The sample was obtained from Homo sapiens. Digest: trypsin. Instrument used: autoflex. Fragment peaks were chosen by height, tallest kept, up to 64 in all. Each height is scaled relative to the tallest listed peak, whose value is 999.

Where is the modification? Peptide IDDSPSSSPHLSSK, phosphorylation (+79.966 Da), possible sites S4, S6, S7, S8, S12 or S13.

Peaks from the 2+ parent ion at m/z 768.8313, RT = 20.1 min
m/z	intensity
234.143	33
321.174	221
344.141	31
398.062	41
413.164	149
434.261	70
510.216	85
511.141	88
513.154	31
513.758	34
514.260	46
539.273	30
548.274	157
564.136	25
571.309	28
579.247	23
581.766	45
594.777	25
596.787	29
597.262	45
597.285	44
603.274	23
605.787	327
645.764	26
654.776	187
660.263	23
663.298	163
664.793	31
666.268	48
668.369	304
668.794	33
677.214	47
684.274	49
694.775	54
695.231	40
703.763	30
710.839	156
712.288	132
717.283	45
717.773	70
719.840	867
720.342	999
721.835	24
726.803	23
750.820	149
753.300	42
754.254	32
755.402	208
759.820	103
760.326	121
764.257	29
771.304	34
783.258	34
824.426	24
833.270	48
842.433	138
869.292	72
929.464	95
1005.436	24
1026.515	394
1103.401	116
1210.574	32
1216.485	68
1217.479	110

The site is S4: IDDS[+79.9663]PSSSPHLSSK. Checked against b4 at 511.141, y9 at 929.464 and y10 at 1026.515: S4 fits, no fit for S6. Fits S4, not S7: y8 at 842.433, y9 at 929.464 and y10 at 1026.515. Looking at y7 at 755.402, y8 at 842.433 and y10 at 1026.515, the match is with S4, not with S8.

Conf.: high, 99%
Marked peaks:
y2 234.143
y3 321.174
y4 434.261
y5 571.309
y6 668.369
y7 755.402
y8 842.433
y9 929.464
y10 1026.515
y10++ 513.758
y11++ 597.262
y12++ 654.776
y13++ 712.288
b3 344.141
b4 511.141
b6 695.231
b8 869.292
b10 1103.401
b11 1216.485
y8-H2O 824.426
y11-H3PO4++ 548.274
y12-H3PO4 1210.574
y12-H3PO4++ 605.787
y12-H2O++ 645.764
y13-H3PO4++ 663.298
y13-NH3++ 703.763
b4-H3PO4 413.164
b5-H3PO4 510.216
b6-H2O 677.214
b7-H3PO4 684.274
b7-H2O 764.257
b8-H3PO4 771.304
b10-H3PO4 1005.436
b12-H3PO4++ 603.274
p-H3PO4++ 719.840
p-H2O++ 759.820
p-NH3++ 760.326
p-H3PO4++ 13C 720.342